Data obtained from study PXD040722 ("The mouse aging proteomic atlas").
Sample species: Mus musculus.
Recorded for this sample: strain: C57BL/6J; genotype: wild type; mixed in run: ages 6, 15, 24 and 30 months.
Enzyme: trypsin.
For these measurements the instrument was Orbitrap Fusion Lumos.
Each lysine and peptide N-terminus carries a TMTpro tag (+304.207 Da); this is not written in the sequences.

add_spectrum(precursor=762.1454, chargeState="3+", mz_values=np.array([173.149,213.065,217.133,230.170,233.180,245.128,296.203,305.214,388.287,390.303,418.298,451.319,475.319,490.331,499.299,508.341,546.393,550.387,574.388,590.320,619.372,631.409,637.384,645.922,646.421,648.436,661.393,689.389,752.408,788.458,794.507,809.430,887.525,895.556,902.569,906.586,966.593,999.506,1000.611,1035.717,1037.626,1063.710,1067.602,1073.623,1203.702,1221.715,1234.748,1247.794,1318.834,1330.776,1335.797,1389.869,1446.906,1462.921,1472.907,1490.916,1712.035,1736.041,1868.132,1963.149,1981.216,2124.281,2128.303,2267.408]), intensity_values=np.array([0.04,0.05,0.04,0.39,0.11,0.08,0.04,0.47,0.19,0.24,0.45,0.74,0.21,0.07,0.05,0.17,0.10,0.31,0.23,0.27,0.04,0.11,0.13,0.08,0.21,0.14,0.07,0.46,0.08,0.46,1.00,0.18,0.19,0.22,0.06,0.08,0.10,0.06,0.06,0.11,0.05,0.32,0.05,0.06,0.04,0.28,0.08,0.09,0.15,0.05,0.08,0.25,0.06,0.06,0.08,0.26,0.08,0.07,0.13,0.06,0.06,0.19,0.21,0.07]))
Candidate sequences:
#1 IGVGKPSAATPFVK	99%
Mods: only the fixed ones; Monoisotopic mass: 2283.4136 Da; Intensity explained: 58%; Bond coverage: 11 of 13; Protein's organism: Mus musculus; Observed mass: 2283.414 Da; Residues whose order the peaks leave open: P6-S7, P11-F12
Peak assignments: 794.507 y4, 451.319 y1, 305.214 whole tag, 418.298 b1, 1063.710 b5, 550.387 y2, 1221.715 y9, 1490.916 b10, 1389.869 b9, 390.303 a1, 574.388 b3, 895.556 y5, 646.421 internal GVGK, 475.319 b2, 1318.834 b8, 631.409 b4, 1035.717 a5, 966.593 y6, 546.393 a3, 1247.794 b7, 1472.907 b10-H2O, 245.128 internal PF, 490.331 internal GK, 1462.921 a10, 1037.626 y7, 217.133 internal PF-CO, 1203.702 y9-H2O